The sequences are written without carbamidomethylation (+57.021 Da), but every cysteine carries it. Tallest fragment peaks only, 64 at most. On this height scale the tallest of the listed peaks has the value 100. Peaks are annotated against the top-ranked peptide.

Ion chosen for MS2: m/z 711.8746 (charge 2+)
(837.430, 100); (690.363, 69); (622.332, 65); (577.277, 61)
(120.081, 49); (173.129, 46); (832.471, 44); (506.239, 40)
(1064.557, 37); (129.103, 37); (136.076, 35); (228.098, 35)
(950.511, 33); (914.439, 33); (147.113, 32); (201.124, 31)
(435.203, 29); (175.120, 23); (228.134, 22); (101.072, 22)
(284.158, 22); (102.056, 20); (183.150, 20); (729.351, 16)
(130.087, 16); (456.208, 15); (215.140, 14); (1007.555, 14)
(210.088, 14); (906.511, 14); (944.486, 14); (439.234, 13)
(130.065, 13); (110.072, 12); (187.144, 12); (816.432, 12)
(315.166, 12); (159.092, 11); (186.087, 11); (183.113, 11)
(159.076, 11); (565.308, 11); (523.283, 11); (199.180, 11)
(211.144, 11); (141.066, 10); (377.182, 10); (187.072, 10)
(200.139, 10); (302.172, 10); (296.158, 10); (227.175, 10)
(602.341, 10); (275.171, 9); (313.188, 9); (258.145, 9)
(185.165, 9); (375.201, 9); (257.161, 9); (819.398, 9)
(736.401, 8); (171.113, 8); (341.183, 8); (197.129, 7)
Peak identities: 147.113 = y1, 275.171 = y2, 435.203 = y3, 506.239 = y4, 577.277 = y5, 690.363 = y6, 837.430 = y7, 950.511 = y8, 1064.557 = y9, 159.076 = b2, 129.103 = y1-H2O, 130.087 = y1-NH3, 257.161 = y2-H2O, 258.145 = y2-NH3, 141.066 = b2-H2O, 228.098 = b3-H2O, 341.183 = b4-H2O, 456.208 = b5-NH3, 173.129 = int(SL-CO), 183.113 = int(SL-H2O), 200.139 = int(LN-CO), 201.124 = int(SL), 228.134 = int(LN), 284.158 = int(TSL-H2O), 302.172 = int(TSL), 315.166 = int(SLN), 375.201 = int(NLF), 101.072 = Imm-Q, 120.081 = Imm-F
ID: GTSLNLFLAACQK
Conf.: 0.99
Close rivals: none found
PTMs: only the fixed ones
Calculated monoisotopic mass: 1421.7337 Da
Error: +0.7 ppm
Intensity explained: 59%
Bonds covered: 10 of 12
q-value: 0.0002
Source protein: Protein kinase A regulatory subunit (Tb11.02.2210, Q385V6)
Residues: 5-17
Measured neutral mass: 1421.735 Da
Residues the ladder does not order: G1-T2, S3-L4

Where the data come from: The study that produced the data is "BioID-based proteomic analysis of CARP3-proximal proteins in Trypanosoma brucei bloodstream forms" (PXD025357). Sample source (organism): Trypanosoma brucei. Experimental condition: material: cells; time: bloodstream form. Protein digestion was performed with trypsin. The spectra were recorded on Q Exactive. Processing: isotope clusters collapsed and converted to charge 1; other peaks left as measured.